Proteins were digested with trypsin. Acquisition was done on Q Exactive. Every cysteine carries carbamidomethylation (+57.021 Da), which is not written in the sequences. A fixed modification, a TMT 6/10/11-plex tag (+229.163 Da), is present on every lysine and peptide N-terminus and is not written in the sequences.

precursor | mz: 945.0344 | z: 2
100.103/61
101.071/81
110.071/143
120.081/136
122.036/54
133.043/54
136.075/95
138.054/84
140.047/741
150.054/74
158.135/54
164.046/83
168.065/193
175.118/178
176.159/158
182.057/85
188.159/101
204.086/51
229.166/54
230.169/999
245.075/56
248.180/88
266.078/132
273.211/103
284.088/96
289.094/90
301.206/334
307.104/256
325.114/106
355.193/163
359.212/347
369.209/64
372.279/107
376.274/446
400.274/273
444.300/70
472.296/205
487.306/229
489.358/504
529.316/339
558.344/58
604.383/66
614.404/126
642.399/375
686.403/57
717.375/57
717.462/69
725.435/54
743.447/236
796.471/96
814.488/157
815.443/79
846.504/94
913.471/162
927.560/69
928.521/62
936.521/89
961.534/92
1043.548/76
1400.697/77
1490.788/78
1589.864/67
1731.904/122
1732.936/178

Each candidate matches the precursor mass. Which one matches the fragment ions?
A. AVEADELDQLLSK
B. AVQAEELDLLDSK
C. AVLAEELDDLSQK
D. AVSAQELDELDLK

It is D, AVSAQELDELDLK.

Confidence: near certain
Labelled peaks: immonium Q (101.071) | whole tag (230.169) | a1 (273.211) | b1 (301.206) | a2 (372.279) | y1 (376.274) | b2 (400.274) | b3 (487.306) | y2 (489.358) | b4 (558.344) | y3 (604.383) | b5 (686.403) | y4 (717.462) | b6 (815.443) | y5 (846.504) | b7 (928.521) | parent-NH3^2+ (936.521) | y6 (961.534) | b8 (1043.548) | b11 (1400.697)